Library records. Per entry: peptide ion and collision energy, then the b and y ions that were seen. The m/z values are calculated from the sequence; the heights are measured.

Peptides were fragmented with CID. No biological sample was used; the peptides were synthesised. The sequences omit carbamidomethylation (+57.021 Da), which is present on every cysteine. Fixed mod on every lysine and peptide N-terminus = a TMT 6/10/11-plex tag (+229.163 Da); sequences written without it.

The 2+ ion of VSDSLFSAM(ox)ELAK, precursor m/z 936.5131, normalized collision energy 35
531.298/1000(b(3)) 1341.729/478(y(10))
731.414/348(b(5)) 878.482/348(b(6))
376.276/261(y(1)) 560.397/261(y(3))
447.313/217(y(2)) 772.397/217(y(12)(2+))
994.544/217(y(7)) 1141.612/217(y(8))
618.330/174(b(4)) 965.514/174(b(7))
1036.551/174(b(8)) 329.239/130(b(1))
689.440/130(y(4)) 907.512/130(y(6))
1312.629/130(b(10)) 1496.750/130(b(12))
1543.787/130(y(12)) 416.271/87(b(2))
836.475/87(y(5)) 1425.713/87(b(11))
1183.587/43(b(9)) 1254.697/43(y(9))

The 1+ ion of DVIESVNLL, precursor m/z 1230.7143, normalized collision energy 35
1099.620/1000(b(8)) 986.536/590(b(7))
872.493/280(b(6)) 686.392/270(b(4))
773.424/250(b(5)) 557.350/140(b(3))
444.266/90(b(2)) 345.197/10(b(1))

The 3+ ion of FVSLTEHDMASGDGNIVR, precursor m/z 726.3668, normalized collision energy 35
579.803/1000(b(8)(2+)) 680.842/480(b(10)(2+))
645.323/380(b(9)(2+)) 888.453/380(y(9))
817.416/370(y(8)) 558.336/280(y(5))
906.513/240(b(6)) 810.382/230(b(13)(2+))
1019.494/220(y(10)) 636.294/210(y(12)(2+))
522.290/190(b(7)(2+)) 1134.521/170(y(11))
952.456/90(b(16)(2+)) 673.363/70(y(6))
676.423/70(b(4)) 777.471/70(b(5))
700.815/60(y(13)(2+)) 1001.991/60(b(17)(2+))
563.339/40(b(3)) 895.914/40(b(15)(2+))
476.307/30(b(2)) 752.869/30(b(12)(2+))
365.696/20(y(7)(2+)) 377.239/20(b(1))
444.730/20(y(9)(2+)) 730.384/20(y(7))
838.893/20(b(14)(2+)) 274.187/10(y(2))
900.931/10(y(17)(2+)) 1043.572/10(b(7))
1271.580/10(y(12))

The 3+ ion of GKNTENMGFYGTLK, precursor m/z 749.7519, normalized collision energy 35
719.382/1000(b(9)(2+)) 645.847/667(b(8)(2+))
647.429/617(y(4)) 800.913/600(b(10)(2+))
551.816/517(b(6)(2+)) 810.492/500(y(5))
376.276/333(y(1)) 617.337/333(b(7)(2+))
494.795/283(b(5)(2+)) 1014.582/283(y(7))
829.424/267(b(11)(2+)) 879.948/217(b(12)(2+))
590.407/200(y(3)) 489.360/183(y(2))
957.561/150(y(6)) 936.490/117(b(13)(2+))
802.403/83(y(12)(2+)) 1102.626/83(b(6))
1145.623/83(y(8)) 430.274/50(b(4)(2+))
573.315/50(y(8)(2+)) 694.858/50(y(10)(2+))
988.583/50(b(5)) 1259.666/50(y(9))
630.336/33(y(9)(2+)) 859.540/33(b(4))
981.032/33(y(13)(2+)) 1290.688/33(b(8))
287.192/17(b(1)) 322.728/17(b(2)(2+))
379.750/17(b(3)(2+)) 479.284/17(y(6)(2+))
644.450/17(b(2)) 758.492/17(b(3))
1233.666/17(b(7)) 1437.756/17(b(9))